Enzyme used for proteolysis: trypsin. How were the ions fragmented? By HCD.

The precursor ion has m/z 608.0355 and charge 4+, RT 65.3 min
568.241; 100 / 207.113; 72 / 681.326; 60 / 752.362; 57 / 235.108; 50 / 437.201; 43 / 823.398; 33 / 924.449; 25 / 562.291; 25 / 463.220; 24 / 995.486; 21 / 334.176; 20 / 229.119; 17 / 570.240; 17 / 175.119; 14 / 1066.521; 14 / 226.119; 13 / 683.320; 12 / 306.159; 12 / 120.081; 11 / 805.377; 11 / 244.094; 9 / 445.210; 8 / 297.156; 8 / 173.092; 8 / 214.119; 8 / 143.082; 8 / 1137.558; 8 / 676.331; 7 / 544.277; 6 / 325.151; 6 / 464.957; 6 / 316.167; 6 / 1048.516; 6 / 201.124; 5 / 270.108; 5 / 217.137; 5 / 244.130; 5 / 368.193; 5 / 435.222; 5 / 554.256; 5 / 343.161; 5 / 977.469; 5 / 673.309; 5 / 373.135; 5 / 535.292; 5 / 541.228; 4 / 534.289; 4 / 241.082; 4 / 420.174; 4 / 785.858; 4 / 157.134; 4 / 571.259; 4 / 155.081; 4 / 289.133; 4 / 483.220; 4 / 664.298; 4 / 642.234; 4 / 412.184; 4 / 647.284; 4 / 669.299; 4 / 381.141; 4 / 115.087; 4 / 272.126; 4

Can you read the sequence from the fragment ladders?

With m/z 608.0355 and charge 4+, the precursor has a neutral mass of 2428.113 Da.

y-ion ladder, read starting at the C-terminus, from H2O plus a proton (19.018):
y1 175.119: +156.101 = R
y2 306.159: +131.040 = M
y3 437.201: +131.042 = M
y4 568.241: +131.040 = M
y5 681.326: +113.085 = L/I
y6 752.362: +71.036 = A
y7 823.398: +71.036 = A
y8 924.449: +101.051 = T
y9 995.486: +71.037 = A
y10 1066.521: +71.035 = A
y11 1137.558: +71.037 = A
Remainder from the last y ion to MH+: 1291.56 = residues left unassigned

b series from the N-terminal end, starting value H+ (1.007):
b2 235.108: +234.101 = tentatively A + Y, or F + S, or H + P, order unknown
b3 334.176: +99.068 = V
b4 463.220: +129.044 = E
b5 562.291: +99.071 = V
b6 676.331: +114.040 = N
b7 805.377: +129.046 = E

Between the cleavages of b 805.377 and y 1137.558, by the precursor mass: 487.19 = residues left unassigned

So far the sequence reads [234.101 Da]VEVNE[487.19 Da]AAATAALMMMR, with masses in place of the unread parts. I and L are not distinguished.

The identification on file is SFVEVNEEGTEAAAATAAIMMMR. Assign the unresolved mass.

SF weighs 234.100, for the gap of 234.101.
EGTEA weighs 487.191, for the gap of 487.19.
Its calculated mass is 2428.107 Da, and the precursor gives 2428.113.

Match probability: 99%
Fragment ions: 175.119 y1+; 306.159 y2+; 437.201 y3+; 568.241 y4+; 681.326 y5+; 752.362 y6+; 823.398 y7+; 924.449 y8+; 995.486 y9+; 1066.521 y10+; 1137.558 y11+; 235.108 b2+; 334.176 b3+; 463.220 b4+; 562.291 b5+; 676.331 b6+; 805.377 b7+; 289.133 y2-NH3+; 420.174 y3-NH3+; 664.298 y5-NH3+; 977.469 y9-H2O+; 1048.516 y10-H2O+; 316.167 b3-H2O+; 445.210 b4-H2O+; 544.277 b5-H2O+; 207.113 a2+; 435.222 a4+; 534.289 a5+; 115.087 int(AA-CO); 143.082 int(AA); 155.081 int(AT-H2O); 173.092 int(AT); 201.124 int(VE-CO); 214.119 int(VN); 226.119 int(AAT-H2O); 229.119 int(VE); 244.094 int(NE); 244.130 int(AAT); 272.126 int(EAA); 325.151 int(EVN-H2O); 343.161 int(EVN); 373.135 int(NEE); 120.081 immonium F